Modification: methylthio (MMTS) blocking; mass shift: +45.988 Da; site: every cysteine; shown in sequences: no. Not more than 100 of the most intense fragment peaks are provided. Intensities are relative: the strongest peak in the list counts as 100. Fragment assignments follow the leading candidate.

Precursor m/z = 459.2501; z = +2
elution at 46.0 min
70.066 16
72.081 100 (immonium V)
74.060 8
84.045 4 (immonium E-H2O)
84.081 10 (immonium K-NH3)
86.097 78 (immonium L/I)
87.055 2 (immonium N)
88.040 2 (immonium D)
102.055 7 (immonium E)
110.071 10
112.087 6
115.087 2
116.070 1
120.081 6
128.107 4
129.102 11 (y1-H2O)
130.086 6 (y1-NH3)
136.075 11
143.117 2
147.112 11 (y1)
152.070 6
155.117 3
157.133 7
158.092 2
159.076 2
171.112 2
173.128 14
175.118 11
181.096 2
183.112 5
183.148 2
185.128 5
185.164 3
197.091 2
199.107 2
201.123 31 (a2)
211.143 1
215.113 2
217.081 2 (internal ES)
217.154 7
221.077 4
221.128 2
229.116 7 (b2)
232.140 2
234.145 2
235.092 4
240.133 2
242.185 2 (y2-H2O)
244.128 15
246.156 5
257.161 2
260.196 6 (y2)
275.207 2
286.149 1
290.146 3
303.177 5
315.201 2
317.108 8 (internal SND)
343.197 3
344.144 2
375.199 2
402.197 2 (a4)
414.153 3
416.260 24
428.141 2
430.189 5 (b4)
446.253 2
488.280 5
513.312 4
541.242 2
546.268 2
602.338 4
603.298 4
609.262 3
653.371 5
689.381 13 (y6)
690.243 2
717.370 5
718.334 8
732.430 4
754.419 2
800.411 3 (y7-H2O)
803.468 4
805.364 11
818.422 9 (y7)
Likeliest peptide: VESNDIIK, probability 98%
PTMs: none
Theoretical neutral mass: 916.4866 Da
Error: -1.0 ppm
Cleavages seen: 5 of 7
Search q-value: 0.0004
Source protein: Ribosome biogenesis protein UTP30 (UTP30, P36144)
Residues: 2-9
Taxon: Saccharomyces cerevisiae

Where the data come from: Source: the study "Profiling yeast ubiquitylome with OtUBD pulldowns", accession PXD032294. This one is from Saccharomyces cerevisiae. The protein sample was treated with trypsin for digestion. Measured on Q Exactive.